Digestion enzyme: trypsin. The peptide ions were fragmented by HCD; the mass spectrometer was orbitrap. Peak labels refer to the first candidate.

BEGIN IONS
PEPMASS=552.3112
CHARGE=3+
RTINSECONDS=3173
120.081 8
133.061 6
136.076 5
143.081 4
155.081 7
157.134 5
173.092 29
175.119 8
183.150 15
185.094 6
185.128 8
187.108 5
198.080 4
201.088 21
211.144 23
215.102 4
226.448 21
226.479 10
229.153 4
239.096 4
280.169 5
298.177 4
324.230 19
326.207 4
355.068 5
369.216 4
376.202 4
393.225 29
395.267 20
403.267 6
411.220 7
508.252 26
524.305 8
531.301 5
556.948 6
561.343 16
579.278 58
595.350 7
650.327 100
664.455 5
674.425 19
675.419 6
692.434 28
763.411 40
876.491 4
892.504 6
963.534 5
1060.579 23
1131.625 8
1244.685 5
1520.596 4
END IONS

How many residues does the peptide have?
Length: 16 residues.

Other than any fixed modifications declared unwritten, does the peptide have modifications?
Nope.

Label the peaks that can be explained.
175.119,y1 +R
393.225,y3 +FA
508.252,y4 +D
579.278,y5 +A
650.327,y6 +A
763.411,y7 +L
876.491,y8 +I
963.534,y9 +S
1060.579,y10 +P
1131.625,y11 +A
1244.685,y12 +I
201.088,b2 +AE
411.220,b4 +PL
524.305,b5 +I
595.350,b6 +A
892.504,b9 +PSI
376.202,y3-17
173.092,a2
143.081,int(AA)
157.134,int(IA-28)
183.150,int(PL-28)
185.094,int(PS)
185.128,int(IA)
211.144,int(PL)
298.177,int(PSI)
324.230,int(PLI)
369.216,int(IAPS)
395.267,int(PLIA)
120.081,Imm-F

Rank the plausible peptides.
AEPLIAPSILAADFAR
Certainty: 99%

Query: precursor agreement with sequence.
Theoretical m/z 552.3103; mass error +1.7 ppm.